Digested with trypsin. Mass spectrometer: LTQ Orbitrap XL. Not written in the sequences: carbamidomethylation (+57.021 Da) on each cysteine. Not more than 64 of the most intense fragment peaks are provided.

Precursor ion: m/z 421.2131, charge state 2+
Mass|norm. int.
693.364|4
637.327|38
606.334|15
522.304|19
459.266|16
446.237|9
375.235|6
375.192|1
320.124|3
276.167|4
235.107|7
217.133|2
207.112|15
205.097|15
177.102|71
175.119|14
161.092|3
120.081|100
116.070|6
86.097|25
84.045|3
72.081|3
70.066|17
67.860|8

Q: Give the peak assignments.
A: 120.081 [immonium F], 177.102 [a(2)], 637.327 [y(5)], 522.304 [y(4)], 205.097 [b(2)], 175.119 [y(1)], 375.235 [y(3)], 276.167 [y(2)], 72.081 [immonium V], 320.124 [b(3)]

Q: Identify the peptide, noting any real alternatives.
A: GFDFVTR
Match probability: 0.99

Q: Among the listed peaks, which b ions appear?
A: b2 and b3.

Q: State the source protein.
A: Enzyme (PP_4315, Q88EY5), residues 184 to 190.